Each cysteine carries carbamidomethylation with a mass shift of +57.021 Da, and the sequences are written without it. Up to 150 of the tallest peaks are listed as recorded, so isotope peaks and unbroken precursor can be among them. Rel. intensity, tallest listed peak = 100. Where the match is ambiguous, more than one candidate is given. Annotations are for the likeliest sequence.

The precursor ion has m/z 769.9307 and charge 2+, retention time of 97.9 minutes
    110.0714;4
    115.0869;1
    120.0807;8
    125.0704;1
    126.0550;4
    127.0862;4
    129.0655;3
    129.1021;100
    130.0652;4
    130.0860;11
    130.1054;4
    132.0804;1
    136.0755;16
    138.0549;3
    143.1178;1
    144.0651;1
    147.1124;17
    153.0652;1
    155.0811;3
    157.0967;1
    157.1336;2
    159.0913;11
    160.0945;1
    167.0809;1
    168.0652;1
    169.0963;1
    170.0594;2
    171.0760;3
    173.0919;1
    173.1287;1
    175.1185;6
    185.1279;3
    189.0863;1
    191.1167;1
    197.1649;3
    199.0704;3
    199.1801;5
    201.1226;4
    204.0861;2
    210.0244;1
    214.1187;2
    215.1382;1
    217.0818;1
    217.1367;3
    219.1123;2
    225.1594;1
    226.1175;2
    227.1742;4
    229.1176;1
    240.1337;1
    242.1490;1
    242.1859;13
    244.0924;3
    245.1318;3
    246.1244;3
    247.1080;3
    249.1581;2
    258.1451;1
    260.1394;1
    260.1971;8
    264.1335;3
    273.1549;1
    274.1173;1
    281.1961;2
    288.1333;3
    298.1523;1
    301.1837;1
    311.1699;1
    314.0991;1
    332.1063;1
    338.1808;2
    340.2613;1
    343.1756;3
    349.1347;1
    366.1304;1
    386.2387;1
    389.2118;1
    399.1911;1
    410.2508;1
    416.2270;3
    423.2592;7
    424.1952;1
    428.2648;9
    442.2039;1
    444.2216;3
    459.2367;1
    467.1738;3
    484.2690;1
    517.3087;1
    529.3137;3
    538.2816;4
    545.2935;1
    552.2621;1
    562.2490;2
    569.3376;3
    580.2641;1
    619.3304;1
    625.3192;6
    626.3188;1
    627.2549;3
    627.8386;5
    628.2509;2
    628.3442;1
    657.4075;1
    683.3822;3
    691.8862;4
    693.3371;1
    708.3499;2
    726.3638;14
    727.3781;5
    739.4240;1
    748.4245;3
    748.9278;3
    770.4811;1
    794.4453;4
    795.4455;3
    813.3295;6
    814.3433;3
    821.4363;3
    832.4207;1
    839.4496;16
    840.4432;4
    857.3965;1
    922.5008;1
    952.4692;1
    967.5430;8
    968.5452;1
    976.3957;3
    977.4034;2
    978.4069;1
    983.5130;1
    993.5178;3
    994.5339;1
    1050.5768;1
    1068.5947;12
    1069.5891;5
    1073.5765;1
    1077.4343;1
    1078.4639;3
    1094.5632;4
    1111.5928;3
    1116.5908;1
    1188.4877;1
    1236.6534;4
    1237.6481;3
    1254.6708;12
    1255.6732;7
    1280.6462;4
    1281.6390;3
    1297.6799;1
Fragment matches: y1 147.1124, y2 260.1971, y3 423.2592, y4 538.2816, y5 625.3192, y6 726.3638, y7 839.4496, y8 967.5430, y9 1068.5947, y10 1254.6708, y10++ 627.8386, y11++ 691.8862, b1 157.0967, y1-NH3 130.0860, y2-H2O 242.1859, y6-H2O 708.3499, y7-H2O 821.4363, y9-H2O 1050.5768, y10-H2O 1236.6534, y10-NH3++ 619.3304, b5-NH3 683.3822, a1 129.1021, int. TS-H2O 171.0760, int. TS 189.0863, int. LT 215.1382, int. WT-CO 260.1394, int. WT 288.1333, int. SDY 366.1304, int. KWT 416.2270, int. TSDY 467.1738, int. WTKL 529.3137, immonium Y 136.0755, immonium W 159.0913, a1 isotope 130.1054, immonium W isotope 160.0945, y5 isotope 626.3188, y10++ isotope 628.3442, y8 isotope 968.5452, y9 isotope 1069.5891, y10-H2O isotope 1237.6481, y10 isotope 1255.6732
Peptide matches:
* [+43.0058]-IKWTKLTSDYLK (leaning, 70%)
* IKWTK[+43.0058]LTSDYLK (doubtful, 10%)
* IK[+43.0058]WTKLTSDYLK (doubtful, 10%)
Protein: Hyaluronan and proteoglycan link protein 1 (HAPLN1, P10915); Position in protein: 79-90; Species: Homo sapiens; Measured neutral mass: 1537.847 Da

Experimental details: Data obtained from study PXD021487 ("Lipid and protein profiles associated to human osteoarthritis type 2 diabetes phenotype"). The origin of the sample is Homo sapiens. Human articular cartilage from osteoarthritis patients with or without type 2 diabetes was profiled to find protein (and lipid) differences linked to the metabolic osteoarthritis/diabetes phenotype. The proteomic part uses label-free shotgun LC-MS/MS of cartilage digests. Sample conditions: material: cartilage tissue; clinical group: osteoarthritis; extract: tryptic peptide digest. The peptides come from proteins digested with trypsin. Instrument: Q Exactive, HCD.